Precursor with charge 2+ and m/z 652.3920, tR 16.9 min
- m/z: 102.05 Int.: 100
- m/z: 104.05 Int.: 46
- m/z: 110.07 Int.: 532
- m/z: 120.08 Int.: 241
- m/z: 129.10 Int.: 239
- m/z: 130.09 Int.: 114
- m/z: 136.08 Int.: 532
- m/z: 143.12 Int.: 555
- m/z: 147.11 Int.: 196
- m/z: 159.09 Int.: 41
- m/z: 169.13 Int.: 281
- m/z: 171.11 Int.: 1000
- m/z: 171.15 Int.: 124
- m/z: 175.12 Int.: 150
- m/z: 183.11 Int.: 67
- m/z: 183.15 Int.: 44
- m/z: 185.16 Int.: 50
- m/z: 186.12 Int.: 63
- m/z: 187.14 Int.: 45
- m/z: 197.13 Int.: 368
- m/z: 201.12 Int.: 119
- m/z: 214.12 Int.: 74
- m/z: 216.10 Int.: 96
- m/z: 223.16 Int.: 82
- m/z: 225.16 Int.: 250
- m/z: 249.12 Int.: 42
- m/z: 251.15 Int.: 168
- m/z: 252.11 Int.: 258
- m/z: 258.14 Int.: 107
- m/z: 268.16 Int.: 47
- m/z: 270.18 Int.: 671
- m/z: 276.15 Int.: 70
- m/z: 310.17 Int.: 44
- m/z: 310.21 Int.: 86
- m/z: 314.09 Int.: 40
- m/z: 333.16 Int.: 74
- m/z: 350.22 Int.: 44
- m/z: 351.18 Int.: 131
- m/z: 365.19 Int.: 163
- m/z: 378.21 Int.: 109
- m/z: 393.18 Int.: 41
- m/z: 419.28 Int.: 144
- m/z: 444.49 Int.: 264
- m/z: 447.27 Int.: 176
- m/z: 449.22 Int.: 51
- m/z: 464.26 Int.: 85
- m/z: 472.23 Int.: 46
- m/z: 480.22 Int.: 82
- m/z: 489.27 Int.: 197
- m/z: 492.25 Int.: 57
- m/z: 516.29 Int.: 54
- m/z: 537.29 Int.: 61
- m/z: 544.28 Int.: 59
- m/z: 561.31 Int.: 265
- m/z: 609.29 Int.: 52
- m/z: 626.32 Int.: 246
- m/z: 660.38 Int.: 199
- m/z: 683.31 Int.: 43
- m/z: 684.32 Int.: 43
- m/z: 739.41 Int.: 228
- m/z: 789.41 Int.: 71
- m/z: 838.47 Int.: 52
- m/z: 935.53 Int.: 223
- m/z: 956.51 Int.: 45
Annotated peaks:
ion	m/z
y1	147.11
y2	276.15
y4	489.27
y5	626.32
y6	739.41
y7	838.47
y8	935.53
b2	171.11
b3	270.18
y1-18	129.10
y1-17	130.09
y2-18	258.14
y5-17	609.29
a2	143.12
internal-VP-28	169.13
internal-NV-28	186.12
internal-VP	197.13
internal-NV	214.12
internal-LH-28	223.16
internal-LH	251.15
internal-HN	252.11
internal-PVL	310.21
internal-VLH	350.22
internal-HNV	351.18
internal-LHN	365.19
internal-PVLH	447.27
internal-VLHN	464.26
internal-HNVE	480.22
internal-PVLHN	561.31
internal-PVLHNV	660.38
imm. E	102.05
imm. H	110.07
Assignment: GLVVPVLHNVEK, probability 0.99
Modifications: none
Molecular formula: C60H102N16O16
Calculated monoisotopic mass: 1302.7660 Da
Precursor error: +2.7 ppm
Matched intensity: 69%
Precursor neutral mass: 1302.769 Da
Stretches of unproven order: G1-L2, N9-V10

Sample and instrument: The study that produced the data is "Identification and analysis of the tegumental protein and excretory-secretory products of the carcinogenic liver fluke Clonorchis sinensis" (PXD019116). Species in the dataset: Rattus norvegicus and Clonorchis sinensis. Digestion protease: trypsin. Recorded on LTQ Orbitrap Elite.